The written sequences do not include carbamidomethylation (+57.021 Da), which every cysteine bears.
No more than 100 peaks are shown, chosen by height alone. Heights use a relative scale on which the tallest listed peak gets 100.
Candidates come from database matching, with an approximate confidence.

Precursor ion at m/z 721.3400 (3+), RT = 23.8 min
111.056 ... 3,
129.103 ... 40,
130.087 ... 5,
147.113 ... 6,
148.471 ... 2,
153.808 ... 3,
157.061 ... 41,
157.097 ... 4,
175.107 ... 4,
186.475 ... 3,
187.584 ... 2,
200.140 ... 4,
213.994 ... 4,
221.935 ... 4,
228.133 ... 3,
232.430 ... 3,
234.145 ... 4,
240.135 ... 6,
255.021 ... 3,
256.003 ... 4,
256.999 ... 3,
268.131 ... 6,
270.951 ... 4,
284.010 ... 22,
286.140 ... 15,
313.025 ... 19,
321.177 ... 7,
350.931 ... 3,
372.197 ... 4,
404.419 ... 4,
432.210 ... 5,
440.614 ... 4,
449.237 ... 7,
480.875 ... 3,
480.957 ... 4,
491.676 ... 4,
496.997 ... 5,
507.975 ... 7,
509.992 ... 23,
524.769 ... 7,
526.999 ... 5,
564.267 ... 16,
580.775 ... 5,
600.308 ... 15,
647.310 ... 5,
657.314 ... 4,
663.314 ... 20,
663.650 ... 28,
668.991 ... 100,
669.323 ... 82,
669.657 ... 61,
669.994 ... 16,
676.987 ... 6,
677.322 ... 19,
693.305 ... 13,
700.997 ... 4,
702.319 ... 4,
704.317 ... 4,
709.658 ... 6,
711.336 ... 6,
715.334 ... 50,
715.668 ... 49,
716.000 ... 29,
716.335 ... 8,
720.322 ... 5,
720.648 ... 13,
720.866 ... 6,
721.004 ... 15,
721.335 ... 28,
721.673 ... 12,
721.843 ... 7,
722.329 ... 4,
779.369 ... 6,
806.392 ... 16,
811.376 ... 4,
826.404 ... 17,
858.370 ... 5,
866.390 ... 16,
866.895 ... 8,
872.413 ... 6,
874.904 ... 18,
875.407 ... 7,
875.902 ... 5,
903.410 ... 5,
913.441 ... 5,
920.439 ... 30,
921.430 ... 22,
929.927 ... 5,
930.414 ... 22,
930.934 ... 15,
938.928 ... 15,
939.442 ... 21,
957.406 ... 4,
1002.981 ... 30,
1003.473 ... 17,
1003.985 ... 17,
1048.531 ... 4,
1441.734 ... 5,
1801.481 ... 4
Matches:
1) [Acetyl]-DKQQAEENEKNLEDQSSK, 99%
Molecular formula: C86H140N26O39; Monoisotopic mass: 2160.9771 Da; Explained intensity: 59%; Stretches of unproven order: Q4-E9
Peak assignments: 147.113 y1; 234.145 y2; 321.177 y3; 449.237 y4; 564.267 y5; 693.305 y6; 806.392 y7; 920.439 y8; 1048.531 y9; 524.769 y9^2; 874.904 y15^2; 938.928 y16^2; 1002.981 y17^2; 668.991 y17^3; 286.140 b2; 129.103 y1-18; 130.087 y1-17; 432.210 y4-17; 903.410 y8-17; 580.775 y10-17^2; 702.319 y12-17^2; 866.390 y15-17^2; 929.927 y16-18^2; 930.414 y16-17^2; 268.131 b2-18; 715.334 precursor-18^3; 721.335 precursor^3; 669.323 y17^3 M+1; 669.657 y17^3 M+2; 669.994 y17^3 M+3; 715.668 precursor-18^3 M+1; 716.000 precursor-18^3 M+2; 716.335 precursor-18^3 M+3; 721.673 precursor^3 M+1; 866.895 y15-17^2 M+1; 875.407 y15^2 M+1; 875.902 y15^2 M+2

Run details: Species of origin: Homo sapiens. Protein digestion was performed with trypsin. The fragments were produced by HCD.